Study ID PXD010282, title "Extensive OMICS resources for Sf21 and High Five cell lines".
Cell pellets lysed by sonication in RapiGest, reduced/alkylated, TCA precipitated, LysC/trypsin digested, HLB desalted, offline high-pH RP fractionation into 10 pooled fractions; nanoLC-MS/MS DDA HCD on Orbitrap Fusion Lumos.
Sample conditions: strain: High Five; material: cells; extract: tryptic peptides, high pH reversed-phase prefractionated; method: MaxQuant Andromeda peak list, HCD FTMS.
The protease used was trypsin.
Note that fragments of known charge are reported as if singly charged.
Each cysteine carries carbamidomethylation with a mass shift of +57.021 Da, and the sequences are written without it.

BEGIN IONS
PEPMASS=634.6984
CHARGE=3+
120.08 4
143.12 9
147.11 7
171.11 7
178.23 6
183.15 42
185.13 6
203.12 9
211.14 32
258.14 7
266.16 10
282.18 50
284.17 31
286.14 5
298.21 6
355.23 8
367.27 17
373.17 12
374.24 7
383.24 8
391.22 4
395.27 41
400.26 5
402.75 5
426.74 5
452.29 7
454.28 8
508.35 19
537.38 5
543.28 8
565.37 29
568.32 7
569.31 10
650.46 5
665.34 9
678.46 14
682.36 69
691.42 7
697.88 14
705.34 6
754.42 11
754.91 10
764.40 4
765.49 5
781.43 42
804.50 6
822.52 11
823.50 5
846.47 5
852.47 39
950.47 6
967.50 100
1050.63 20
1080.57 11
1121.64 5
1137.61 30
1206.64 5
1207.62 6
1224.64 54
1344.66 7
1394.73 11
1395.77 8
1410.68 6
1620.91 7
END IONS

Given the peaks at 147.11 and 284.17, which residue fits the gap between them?
The observed gap, 137.06, agrees with the residue mass of histidine (H), 137.06.

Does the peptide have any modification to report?
No, none to report.

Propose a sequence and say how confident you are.
- PLALIGLSGLDAVNNAVHK	99%

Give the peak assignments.
143.12 -> int. IG-CO | 147.11 -> y(1)+ | 171.11 -> int. IG | 183.15 -> a(2)+ | 185.13 -> int. LA | 211.14 -> b(2)+ | 258.14 -> int. GLS | 266.16 -> y(2)-H2O+ | 282.18 -> b(3)+ | 284.17 -> y(2)+ | 286.14 -> int. GLD | 298.21 -> int. LAL | 355.23 -> int. ALIG | 367.27 -> a(4)+ | 373.17 -> int. SGLD | 383.24 -> y(3)+ | 391.22 -> y(7)++ | 395.27 -> b(4)+ | 426.74 -> y(8)++ | 454.28 -> y(4)+ | 508.35 -> b(5)+ | 537.38 -> a(6)+ | 565.37 -> b(6)+ | 568.32 -> y(5)+ | 569.31 -> y(11)++ | 650.46 -> a(7)+ | 665.34 -> y(6)-NH3+ | 678.46 -> b(7)+ | 682.36 -> y(6)+ | 697.88 -> y(14)++ | 754.42 -> y(15)++ | 764.40 -> y(7)-NH3+ | 765.49 -> b(8)+ | 781.43 -> y(7)+ | 804.50 -> b(9)-H2O+ | 822.52 -> b(9)+ | 846.47 -> y(17)++ | 852.47 -> y(8)+ | 950.47 -> y(9)-NH3+ | 967.50 -> y(9)+ | 1050.63 -> b(11)+ | 1080.57 -> y(10)+ | 1121.64 -> b(12)+ | 1137.61 -> y(11)+ | 1206.64 -> y(12)-H2O+ | 1207.62 -> y(12)-NH3+ | 1224.64 -> y(12)+ | 1394.73 -> y(14)+ | 1620.91 -> y(16)+

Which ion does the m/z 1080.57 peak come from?
m/z 1080.57 is due to y(10)+, that is, the last 10 residues (LDAVNNAVHK), charge 1+.

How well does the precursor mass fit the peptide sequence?
Calculated m/z: 634.6984; error: 0.0 ppm.

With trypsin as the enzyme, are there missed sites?
Missed cleavages: none.

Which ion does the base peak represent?
The peak at m/z 967.50 is the ion y(9)+, which here means the last 9 residues (DAVNNAVHK), charge 1+.